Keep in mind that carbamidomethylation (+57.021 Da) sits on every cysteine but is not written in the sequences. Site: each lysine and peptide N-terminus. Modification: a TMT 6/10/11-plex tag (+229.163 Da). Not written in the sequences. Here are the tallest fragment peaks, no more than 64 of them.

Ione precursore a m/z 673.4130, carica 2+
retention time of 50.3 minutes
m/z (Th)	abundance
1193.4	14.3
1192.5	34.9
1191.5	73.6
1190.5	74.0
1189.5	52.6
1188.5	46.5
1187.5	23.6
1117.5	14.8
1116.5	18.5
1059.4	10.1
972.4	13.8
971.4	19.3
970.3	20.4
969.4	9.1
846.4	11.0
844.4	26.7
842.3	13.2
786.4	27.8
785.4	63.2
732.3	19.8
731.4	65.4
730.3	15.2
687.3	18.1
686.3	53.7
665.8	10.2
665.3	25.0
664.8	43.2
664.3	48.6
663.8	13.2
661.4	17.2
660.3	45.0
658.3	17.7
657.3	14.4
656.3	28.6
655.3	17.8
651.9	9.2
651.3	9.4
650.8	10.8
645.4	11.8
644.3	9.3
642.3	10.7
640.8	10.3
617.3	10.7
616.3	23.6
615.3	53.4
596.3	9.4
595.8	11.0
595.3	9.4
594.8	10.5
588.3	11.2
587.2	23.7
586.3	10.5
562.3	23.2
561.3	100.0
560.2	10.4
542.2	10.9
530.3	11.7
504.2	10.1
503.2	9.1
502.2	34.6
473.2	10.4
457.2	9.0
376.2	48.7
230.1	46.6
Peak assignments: [(376.2, "y1"), (502.2, "b3"), (503.2, "b3 isotope"), (504.2, "y2"), (530.3, "y8^2+"), (561.3, "y3"), (562.3, "y3 isotope"), (615.3, "b4"), (616.3, "b4 isotope"), (658.3, "a5"), (660.3, "y4"), (661.4, "y4 isotope"), (664.3, "prec-H2O^2+"), (686.3, "b5"), (687.3, "b5 isotope"), (731.4, "y5"), (732.3, "y5 isotope"), (785.4, "b6"), (786.4, "b6 isotope"), (842.3, "b7"), (844.4, "y6"), (970.3, "b8"), (1059.4, "y8")]
Likeliest peptide: GSQLAVGQK (99%)
Modifications: only the fixed ones; Intensity explained: 48%; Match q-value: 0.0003; Order not fixed by the main ion series: S2-Q3

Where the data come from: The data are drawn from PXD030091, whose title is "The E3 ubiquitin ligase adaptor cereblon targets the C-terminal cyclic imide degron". The study's record names Homo sapiens and Bos taurus. Sample details: strain: MM.1S; material: cells. Enzymatic digestion was performed using trypsin. These are CID spectra acquired on Orbitrap Fusion Lumos. Fragment tolerance: 0.5 m/z.